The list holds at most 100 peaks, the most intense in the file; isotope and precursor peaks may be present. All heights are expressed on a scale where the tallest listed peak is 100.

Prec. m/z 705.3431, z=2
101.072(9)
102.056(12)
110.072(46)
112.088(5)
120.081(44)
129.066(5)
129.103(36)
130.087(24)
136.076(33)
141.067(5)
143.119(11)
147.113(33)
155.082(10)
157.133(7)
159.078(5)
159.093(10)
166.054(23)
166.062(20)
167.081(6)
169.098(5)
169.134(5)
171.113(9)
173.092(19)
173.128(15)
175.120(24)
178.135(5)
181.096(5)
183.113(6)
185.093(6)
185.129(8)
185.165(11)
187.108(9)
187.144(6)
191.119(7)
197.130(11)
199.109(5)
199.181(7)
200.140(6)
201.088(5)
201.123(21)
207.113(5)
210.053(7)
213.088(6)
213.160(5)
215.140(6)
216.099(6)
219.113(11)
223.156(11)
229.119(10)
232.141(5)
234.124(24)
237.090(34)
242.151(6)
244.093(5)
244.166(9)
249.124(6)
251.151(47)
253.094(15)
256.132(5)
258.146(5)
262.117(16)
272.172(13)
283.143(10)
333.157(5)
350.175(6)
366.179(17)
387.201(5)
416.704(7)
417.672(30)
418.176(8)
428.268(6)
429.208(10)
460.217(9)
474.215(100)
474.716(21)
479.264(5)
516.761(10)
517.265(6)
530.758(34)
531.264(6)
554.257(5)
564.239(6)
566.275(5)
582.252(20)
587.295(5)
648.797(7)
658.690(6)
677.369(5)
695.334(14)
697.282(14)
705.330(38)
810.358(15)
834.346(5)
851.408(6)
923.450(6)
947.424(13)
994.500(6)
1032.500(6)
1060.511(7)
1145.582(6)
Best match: IHDSEIHDLLAM(ox) - 99%
Mods: oxidation on M12
Theoretical neutral mass: 1408.6657 Da
Cleavages seen: 10 of 11
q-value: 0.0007
Protein: Intermediate filament protein ifa-4 (ifa-4, P90900)
Measured neutral mass: 1408.672 Da
Cleavage: one end was not made by the enzyme
Ions assigned: b8++ 474.22, b2 251.15, imm H 110.07, b9++ 530.76, y2 237.09, y1 166.05, b8++ isotope 474.72, b5 582.25, y2-CH4SO 173.09, b3 366.18, b6 695.33, b8 947.42, imm E 102.06, a2 223.16, b9 1060.51, y11++ 648.80, b7++ 416.70, b9++ isotope 531.26, y3 350.18, b5-H2O 564.24, a5 554.26, internal IHDL 479.26, b10++ 587.30

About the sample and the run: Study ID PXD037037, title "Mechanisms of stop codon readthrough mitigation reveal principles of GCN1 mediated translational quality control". Organisms in this study: Caenorhabditis elegans and Homo sapiens. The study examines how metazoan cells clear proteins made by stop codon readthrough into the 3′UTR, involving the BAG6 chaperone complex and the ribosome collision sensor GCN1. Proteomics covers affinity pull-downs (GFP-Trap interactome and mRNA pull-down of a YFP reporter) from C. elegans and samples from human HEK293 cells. Proteins were cut into peptides with trypsin. Spectra from Q Exactive HF, fragmentation method HCD.